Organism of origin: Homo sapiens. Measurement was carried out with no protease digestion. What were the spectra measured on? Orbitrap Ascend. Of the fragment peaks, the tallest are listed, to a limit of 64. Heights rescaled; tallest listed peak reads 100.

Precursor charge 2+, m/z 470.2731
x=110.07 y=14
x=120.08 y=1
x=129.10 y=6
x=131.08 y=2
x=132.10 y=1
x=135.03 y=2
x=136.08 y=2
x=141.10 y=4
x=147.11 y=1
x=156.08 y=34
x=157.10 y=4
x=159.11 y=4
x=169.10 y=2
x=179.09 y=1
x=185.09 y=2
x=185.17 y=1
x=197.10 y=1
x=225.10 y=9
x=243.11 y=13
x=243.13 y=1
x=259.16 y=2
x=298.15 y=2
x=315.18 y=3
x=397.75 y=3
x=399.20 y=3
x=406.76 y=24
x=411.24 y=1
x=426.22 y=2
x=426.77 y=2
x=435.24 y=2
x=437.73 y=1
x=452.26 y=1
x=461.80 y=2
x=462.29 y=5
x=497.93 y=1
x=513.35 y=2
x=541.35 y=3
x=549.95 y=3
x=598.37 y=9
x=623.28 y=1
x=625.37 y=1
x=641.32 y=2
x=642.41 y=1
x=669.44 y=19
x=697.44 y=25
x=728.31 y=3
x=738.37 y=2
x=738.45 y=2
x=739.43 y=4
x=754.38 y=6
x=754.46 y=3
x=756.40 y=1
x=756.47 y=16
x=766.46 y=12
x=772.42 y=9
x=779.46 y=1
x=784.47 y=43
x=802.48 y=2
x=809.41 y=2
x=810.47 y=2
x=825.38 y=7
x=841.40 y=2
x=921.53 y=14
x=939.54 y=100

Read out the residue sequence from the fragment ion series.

The precursor appears at m/z 470.2731 with charge 2+; its neutral mass is 938.532 Da.

y series read C-terminus first; origin at water plus a proton (19.018):
y1 156.08: +137.06 = H
y2 243.11: +87.03 = S
y? 399.20: +156.09 = a gap that fits R, or G + V (order open)
y? 625.37: +226.17 = tentatively L/I + L/I
Subtracting the last y ion from MH+: 314.17 = a gap that fits K + W (order open)

The b series is read from the N-terminus and starts from a proton (1.007):
b? 315.18: +314.17 = a gap that fits K + W (order open)
b? 541.35: +226.17 = tentatively L/I + L/I
b? 598.37: +57.02 = G
b? 697.44: +99.07 = V
b? 784.47: +87.03 = S
Step from the final b ion to the whole peptide (MH+ - H2O): 137.06 = H

Putting the steps together: <gap 314.17><gap 226.17>GVSH. This is not a full sequence.

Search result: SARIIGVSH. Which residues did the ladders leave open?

314.17 = SAR (calculated 314.170)
226.17 = II (calculated 226.168)
The whole peptide comes to 938.530 Da, against 938.532 measured.

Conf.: high, 99%
Assignments: {"y_1": 156.08, "y_2": 243.11, "y_4": 399.20, "y_6": 625.37, "b_3": 315.18, "b_5": 541.35, "b_6": 598.37, "b_7": 697.44, "b_8": 784.47, "y_2-H2O": 225.10, "b_3-NH3": 298.15, "b_4-NH3": 411.24, "b_8-H2O": 766.46, "a_2": 131.08, "a_5": 513.35, "a_7": 669.44, "a_8": 756.47, "p": 939.54, "immonium H": 110.07}